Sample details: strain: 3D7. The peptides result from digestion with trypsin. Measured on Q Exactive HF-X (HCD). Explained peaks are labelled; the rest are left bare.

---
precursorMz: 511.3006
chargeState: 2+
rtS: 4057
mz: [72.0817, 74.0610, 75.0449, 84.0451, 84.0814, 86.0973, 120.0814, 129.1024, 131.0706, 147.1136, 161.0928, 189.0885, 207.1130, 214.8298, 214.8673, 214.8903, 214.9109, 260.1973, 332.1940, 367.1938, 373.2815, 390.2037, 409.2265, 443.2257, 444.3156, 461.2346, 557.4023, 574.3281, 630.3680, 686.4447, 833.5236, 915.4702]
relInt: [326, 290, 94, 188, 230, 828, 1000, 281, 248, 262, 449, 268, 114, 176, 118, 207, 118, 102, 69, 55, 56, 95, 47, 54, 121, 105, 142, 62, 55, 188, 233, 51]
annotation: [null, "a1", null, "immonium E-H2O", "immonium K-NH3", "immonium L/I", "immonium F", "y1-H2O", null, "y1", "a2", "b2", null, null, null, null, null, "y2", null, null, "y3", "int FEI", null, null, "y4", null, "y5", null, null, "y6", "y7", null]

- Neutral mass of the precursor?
  A neutral mass of 1020.587 Da follows from (m/z − 1.00728) × 2.

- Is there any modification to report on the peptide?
  The answer is no.

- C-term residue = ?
  Lysine, symbol K.

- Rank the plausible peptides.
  {"TSFEIALLK": 0.99}

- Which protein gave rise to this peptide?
  Eukaryotic translation initation factor 4 gamma (PF3D7_1312900, C0H5B1), residues 1038 to 1046.

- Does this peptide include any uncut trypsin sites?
  No missed cleavages.

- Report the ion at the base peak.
  m/z 120.0814 = immonium F; the immonium ion of phenylalanine.

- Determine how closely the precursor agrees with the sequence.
  The calculated value is m/z 511.3001, and the resulting error is +1.1 ppm.